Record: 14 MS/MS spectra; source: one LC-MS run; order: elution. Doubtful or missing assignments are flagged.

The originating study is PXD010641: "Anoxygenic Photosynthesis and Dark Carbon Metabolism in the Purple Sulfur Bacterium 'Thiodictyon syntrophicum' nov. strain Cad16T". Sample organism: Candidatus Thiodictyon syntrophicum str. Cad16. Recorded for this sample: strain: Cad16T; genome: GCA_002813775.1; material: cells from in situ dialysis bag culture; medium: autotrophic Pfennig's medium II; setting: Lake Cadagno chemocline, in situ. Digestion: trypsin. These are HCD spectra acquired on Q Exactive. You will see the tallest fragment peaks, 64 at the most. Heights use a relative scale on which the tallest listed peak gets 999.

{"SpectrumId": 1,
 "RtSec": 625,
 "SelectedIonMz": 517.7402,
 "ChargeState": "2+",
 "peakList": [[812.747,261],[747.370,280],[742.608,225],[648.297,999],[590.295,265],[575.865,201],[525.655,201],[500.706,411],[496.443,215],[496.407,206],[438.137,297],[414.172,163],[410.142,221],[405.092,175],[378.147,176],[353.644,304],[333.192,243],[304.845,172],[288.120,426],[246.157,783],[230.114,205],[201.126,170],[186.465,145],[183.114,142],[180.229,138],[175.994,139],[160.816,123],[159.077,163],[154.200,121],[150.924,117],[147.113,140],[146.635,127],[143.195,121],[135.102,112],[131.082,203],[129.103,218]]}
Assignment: SAEVAESDAR
Posterior probability: 65%
Observed mass: 1033.466 Da
Peak annotations: 131.082 = a2, 159.077 = b2, 246.157 = y2, 288.120 = b3, 648.297 = y6, 747.370 = y7

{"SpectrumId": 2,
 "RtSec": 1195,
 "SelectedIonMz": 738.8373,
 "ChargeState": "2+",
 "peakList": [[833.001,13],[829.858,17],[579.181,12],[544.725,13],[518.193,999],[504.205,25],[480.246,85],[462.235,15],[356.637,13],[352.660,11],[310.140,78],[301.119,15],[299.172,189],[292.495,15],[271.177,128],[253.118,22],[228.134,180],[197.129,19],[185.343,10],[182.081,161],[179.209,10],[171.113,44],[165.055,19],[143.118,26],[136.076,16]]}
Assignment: unknown
Observed mass: 1475.660 Da

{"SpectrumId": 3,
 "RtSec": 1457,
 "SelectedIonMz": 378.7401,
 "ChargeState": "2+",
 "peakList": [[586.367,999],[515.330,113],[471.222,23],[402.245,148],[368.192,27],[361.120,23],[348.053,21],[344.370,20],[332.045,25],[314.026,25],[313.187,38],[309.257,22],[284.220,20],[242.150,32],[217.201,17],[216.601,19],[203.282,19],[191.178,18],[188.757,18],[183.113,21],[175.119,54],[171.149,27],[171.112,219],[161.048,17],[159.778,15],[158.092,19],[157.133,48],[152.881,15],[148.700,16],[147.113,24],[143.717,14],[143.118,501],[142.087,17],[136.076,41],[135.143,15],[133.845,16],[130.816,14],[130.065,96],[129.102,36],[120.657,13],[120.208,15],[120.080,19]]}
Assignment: no peptide assigned
Observed mass: 755.466 Da

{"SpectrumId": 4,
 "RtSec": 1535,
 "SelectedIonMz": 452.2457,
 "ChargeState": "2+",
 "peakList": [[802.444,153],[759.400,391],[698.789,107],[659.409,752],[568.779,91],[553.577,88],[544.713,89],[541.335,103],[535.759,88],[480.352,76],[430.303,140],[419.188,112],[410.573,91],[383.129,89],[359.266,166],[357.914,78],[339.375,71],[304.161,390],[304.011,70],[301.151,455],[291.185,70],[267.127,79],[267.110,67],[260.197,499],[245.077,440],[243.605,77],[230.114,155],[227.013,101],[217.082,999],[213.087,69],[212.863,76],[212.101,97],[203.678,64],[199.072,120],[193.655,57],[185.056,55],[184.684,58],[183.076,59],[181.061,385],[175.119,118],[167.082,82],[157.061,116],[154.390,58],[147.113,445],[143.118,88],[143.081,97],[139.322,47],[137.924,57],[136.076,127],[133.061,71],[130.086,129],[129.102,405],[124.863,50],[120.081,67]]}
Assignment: DETQAVLK
Posterior probability: 85%
Species: Candidatus Thiodictyon; Observed mass: 902.477 Da; Order not fixed by the main ion series: D1-E2, T3-Q4
Peak annotations: 129.102 = y1-H2O, 130.086 = y1-NH3, 147.113 = y1, 212.101 = internal TQ-H2O, 217.082 = a2, 230.114 = internal TQ, 245.077 = b2, 260.197 = y2, 301.151 = internal TQA, 359.266 = y3, 430.303 = y4, 541.335 = y5-NH3, 659.409 = y6

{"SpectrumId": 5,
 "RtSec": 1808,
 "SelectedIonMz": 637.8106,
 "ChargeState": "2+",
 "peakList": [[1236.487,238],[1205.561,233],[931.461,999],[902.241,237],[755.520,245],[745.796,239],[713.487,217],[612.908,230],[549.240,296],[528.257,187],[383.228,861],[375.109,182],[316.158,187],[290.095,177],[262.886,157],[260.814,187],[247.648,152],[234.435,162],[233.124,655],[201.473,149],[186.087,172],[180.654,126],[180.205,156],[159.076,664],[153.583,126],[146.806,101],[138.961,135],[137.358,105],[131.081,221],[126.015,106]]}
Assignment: SAGQPEGAGHPPGL
Posterior probability: 60%
Observed mass: 1273.607 Da
Peak annotations: 131.081 = a2, 159.076 = b2, 186.087 = internal GAG, 383.228 = y4, 549.240 = internal PEGAGH, 931.461 = y10

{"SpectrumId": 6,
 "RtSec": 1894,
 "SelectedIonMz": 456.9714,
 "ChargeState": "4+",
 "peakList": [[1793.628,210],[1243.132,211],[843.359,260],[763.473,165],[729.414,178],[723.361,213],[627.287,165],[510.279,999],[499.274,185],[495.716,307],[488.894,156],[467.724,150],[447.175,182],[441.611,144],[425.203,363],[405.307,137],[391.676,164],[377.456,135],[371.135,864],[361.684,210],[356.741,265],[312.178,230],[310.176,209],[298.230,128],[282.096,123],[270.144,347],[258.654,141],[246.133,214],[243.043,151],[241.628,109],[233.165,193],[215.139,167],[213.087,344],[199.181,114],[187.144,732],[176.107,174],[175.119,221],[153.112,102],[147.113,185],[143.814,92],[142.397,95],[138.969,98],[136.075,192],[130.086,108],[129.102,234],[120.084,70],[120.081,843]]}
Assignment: AARPNPDLFTDDAEHR
Posterior probability: 90%
Species: Candidatus Thiodictyon; Observed mass: 1823.856 Da; Order not fixed by the main ion series: A1-N5, P6-D7, T10-D11, D12-E14
Peak annotations: 120.081 = imm F, 175.119 = y1, 312.178 = y2, 361.684 = b7++, 495.716 = y8++, 510.279 = b5, 627.287 = y5, 843.359 = y7

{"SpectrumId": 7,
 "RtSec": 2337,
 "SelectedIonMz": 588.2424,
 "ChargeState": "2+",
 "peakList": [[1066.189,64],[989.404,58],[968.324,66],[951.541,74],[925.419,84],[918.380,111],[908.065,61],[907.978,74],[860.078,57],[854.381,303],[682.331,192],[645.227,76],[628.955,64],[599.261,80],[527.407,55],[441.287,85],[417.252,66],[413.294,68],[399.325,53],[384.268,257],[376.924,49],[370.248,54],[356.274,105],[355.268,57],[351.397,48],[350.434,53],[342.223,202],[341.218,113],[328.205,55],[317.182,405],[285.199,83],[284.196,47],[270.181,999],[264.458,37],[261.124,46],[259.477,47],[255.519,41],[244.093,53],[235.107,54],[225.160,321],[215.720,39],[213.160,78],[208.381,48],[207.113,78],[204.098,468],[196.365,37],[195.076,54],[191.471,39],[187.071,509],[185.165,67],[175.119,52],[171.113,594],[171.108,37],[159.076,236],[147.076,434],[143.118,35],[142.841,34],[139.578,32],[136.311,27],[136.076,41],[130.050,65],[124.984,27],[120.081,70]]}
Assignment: DAAGDFM(ox)NYR
Posterior probability: 45%
Observed mass: 1174.470 Da
Peak annotations: 120.081 = imm F, 136.076 = imm Y, 159.076 = a2, 175.119 = y1, 187.071 = b2, 599.261 = y4, 682.331 = y5-CH4SO, 854.381 = y7-CH4SO, 918.380 = y7, 925.419 = y8-CH4SO

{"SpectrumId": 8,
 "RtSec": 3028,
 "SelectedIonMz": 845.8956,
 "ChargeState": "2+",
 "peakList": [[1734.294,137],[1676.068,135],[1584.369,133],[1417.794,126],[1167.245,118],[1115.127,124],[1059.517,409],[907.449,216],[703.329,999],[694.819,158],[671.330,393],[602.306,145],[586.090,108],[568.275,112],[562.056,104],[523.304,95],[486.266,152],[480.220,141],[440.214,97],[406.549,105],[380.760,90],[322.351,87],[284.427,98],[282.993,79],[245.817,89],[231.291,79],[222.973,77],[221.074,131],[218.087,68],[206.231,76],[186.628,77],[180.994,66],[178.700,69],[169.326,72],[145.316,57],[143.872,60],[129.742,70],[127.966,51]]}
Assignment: VADPGQSEGALWASM(ox)R
Posterior probability: 70%
Observed mass: 1689.777 Da
Peak annotations: 440.214 = b5, 480.220 = y4, 568.275 = b6, 602.306 = y5-CH4SO, 671.330 = y13-CH4SO++, 694.819 = y13-NH3++, 703.329 = y13++, 907.449 = y8, 1059.517 = y10-CH4SO

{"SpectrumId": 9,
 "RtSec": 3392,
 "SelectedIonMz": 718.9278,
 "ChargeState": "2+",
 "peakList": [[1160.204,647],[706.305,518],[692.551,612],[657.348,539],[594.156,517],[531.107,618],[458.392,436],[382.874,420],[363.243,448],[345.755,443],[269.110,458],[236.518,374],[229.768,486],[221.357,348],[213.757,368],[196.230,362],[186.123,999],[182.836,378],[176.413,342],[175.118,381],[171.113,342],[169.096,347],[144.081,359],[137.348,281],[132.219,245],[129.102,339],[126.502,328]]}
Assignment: unknown
Observed mass: 1435.841 Da

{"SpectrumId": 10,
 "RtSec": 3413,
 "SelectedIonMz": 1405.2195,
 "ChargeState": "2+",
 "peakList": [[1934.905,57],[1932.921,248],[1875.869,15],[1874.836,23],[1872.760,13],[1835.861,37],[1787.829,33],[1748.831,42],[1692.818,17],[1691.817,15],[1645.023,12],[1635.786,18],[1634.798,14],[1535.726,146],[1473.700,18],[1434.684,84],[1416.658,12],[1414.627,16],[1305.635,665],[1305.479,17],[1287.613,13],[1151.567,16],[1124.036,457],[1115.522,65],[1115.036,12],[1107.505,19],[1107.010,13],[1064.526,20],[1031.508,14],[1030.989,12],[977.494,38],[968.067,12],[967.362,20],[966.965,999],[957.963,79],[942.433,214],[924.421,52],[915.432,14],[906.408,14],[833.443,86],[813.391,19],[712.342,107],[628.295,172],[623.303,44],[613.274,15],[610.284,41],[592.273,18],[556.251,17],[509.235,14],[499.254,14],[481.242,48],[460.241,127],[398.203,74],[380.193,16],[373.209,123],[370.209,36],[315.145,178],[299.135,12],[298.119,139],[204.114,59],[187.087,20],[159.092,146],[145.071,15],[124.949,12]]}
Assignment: no reliable match
Observed mass: 2808.424 Da

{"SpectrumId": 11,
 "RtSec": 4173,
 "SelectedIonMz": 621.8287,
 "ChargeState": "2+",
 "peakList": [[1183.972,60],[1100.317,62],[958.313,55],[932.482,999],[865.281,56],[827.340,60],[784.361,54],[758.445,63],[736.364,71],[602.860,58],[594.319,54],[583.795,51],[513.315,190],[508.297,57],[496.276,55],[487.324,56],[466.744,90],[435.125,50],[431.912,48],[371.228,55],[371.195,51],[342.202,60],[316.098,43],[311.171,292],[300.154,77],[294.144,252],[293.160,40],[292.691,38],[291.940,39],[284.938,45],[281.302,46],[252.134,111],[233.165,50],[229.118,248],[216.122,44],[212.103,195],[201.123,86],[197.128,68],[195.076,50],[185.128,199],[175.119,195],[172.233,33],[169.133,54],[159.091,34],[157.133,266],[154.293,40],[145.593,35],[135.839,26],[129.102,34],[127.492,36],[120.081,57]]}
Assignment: NPVPVDALFDR
Posterior probability: 65%
Observed mass: 1241.643 Da
Peak annotations: 120.081 = imm F, 157.133 = internal AL-CO, 169.133 = internal PV-CO, 175.119 = y1, 185.128 = internal AL, 195.076 = b2-NH3, 197.128 = internal PV, 212.103 = b2, 293.160 = b3-H2O, 294.144 = b3-NH3, 300.154 = internal DAL, 311.171 = b3, 466.744 = y8++, 496.276 = internal PVDAL, 736.364 = y6, 932.482 = y8

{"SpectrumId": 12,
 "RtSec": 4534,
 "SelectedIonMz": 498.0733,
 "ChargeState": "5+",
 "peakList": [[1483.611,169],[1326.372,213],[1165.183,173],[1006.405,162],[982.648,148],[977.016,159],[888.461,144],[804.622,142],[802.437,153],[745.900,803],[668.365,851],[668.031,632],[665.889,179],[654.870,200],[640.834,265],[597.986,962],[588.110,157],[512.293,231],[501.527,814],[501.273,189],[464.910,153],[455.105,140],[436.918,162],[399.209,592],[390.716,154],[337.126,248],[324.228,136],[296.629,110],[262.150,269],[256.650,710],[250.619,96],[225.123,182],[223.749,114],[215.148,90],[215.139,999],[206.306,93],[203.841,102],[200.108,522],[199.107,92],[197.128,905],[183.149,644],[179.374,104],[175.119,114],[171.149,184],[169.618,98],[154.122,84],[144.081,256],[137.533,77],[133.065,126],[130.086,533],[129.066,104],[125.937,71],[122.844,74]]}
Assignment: EIEIPIPDRDGRLEILDIHSR
Posterior probability: 90%
Species: Candidatus Thiodictyon; Observed mass: 2485.330 Da; Order not fixed by the main ion series: E1-I4, P5-I6, P7-D10, G11-D17
Peak annotations: 175.119 = y1, 200.108 = y3++, 215.139 = a2, 225.123 = b2-H2O, 256.650 = y4++, 262.150 = y2, 324.228 = internal IPI, 399.209 = y3, 436.918 = y11+++, 512.293 = y4, 597.986 = y15+++, 654.870 = y11++, 668.031 = y17+++, 668.365 = y17+++ isotope

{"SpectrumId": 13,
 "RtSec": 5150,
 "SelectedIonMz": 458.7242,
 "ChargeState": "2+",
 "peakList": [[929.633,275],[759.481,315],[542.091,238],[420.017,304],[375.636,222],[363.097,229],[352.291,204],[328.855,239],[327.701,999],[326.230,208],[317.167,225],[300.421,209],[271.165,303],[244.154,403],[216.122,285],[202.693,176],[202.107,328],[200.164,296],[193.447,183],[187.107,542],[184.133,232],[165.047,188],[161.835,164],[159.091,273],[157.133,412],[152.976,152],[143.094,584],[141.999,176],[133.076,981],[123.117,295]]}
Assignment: unknown
Observed mass: 915.434 Da

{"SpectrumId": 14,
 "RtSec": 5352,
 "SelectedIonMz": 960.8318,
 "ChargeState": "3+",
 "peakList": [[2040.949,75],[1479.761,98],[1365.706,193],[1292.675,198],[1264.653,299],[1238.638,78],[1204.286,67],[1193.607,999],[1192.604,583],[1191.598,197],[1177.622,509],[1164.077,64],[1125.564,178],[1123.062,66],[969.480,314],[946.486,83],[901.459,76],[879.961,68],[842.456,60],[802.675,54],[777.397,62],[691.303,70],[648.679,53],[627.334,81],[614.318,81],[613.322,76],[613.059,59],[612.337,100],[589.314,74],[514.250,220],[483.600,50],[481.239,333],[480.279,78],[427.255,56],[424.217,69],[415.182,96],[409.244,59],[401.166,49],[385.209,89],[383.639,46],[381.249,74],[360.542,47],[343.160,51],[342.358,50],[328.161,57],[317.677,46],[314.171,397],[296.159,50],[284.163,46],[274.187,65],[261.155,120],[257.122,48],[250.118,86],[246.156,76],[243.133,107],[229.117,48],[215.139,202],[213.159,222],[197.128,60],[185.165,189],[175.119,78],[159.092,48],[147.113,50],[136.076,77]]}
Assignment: EIAIAYDGLGNPTSITSPSGTQLIGYNK
Posterior probability: 90%
Species: Candidatus Thiodictyon; Observed mass: 2879.474 Da; Order not fixed by the main ion series: E1-I2, A5-L9, G10-I15, P18-I24
Peak annotations: 136.076 = imm Y, 147.113 = y1, 215.139 = a2, 243.133 = b2, 261.155 = y2, 296.159 = b3-H2O, 314.171 = b3, 343.160 = internal DGLG, 409.244 = b4-H2O, 424.217 = y3, 427.255 = b4, 480.279 = b5-H2O, 481.239 = y4, 589.314 = y11++, 946.486 = b9, 1177.622 = y11, 1264.653 = y12, 1365.706 = y13